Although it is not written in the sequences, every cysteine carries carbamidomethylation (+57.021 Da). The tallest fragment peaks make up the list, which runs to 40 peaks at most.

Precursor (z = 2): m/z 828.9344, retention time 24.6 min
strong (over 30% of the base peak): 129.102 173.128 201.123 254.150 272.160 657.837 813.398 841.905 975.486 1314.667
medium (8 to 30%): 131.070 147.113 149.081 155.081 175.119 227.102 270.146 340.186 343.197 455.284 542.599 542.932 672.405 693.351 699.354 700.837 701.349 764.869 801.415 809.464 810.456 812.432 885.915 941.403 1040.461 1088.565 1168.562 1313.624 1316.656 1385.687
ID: ASIAPEIYGHEDVKK (prob. 0.99)
Modifications: none
Chemical formula: C74H117N19O24
Calculated mass: 1655.8519 Da
Explained intensity: 62%
Cleavages seen: 7 of 14
Protein: DNA replication licensing factor MCM7 (MCM7, P33993)
Peak assignments: 129.102 = y(1)-H2O; 147.113 = y(1); 173.128 = internal SI-CO; 201.123 = internal SI; 227.102 = internal PE; 254.150 = b(3)-H2O; 272.160 = b(3); 340.186 = internal PEI; 343.197 = b(4); 657.837 = y(11)²⁺; 693.351 = y(12)²⁺; 812.432 = y(7); 975.486 = y(8); 1088.565 = y(9); 1168.562 = b(11); 1314.667 = y(11)

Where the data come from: Source organism: Homo sapiens. Sample conditions: run type: fraction series; strain: MHCC97H; material: cells; health: hepatocellular carcinoma; method: Q Exactive, data-dependent LC-MS/MS. The method of fragmentation was HCD.